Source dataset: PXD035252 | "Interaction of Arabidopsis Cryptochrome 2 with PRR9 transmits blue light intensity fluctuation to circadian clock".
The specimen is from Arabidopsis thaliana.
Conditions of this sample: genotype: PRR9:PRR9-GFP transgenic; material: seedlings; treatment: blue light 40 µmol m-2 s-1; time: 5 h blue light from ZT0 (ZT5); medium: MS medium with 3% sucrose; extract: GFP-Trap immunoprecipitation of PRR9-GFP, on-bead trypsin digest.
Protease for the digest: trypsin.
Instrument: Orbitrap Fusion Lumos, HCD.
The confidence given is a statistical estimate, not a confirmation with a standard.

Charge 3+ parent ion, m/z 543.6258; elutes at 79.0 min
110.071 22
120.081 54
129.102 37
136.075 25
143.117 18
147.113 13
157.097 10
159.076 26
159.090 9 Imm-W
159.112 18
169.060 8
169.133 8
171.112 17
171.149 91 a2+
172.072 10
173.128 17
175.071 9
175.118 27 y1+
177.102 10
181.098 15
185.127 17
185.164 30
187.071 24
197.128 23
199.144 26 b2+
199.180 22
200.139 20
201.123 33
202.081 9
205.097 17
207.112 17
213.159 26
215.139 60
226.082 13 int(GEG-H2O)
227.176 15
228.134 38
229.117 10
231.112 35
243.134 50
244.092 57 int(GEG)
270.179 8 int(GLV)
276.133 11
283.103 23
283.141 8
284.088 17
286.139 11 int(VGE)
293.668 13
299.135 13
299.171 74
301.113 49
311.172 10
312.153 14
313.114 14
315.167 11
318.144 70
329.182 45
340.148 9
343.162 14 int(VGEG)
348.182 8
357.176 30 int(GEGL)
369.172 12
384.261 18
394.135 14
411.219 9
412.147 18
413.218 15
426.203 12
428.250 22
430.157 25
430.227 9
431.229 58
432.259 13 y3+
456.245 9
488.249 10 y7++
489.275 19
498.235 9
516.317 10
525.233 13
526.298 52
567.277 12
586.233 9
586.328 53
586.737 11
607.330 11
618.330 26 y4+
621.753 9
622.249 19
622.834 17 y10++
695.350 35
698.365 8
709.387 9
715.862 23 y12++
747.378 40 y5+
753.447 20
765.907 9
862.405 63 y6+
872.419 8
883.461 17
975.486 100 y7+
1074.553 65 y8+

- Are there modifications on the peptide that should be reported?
  No, there is none to report.

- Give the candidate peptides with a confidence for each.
  VVGEGLVIDEWKER
P(correct): 99%

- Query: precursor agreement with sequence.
  The calculated m/z is 543.6263, so the error is -0.9 ppm.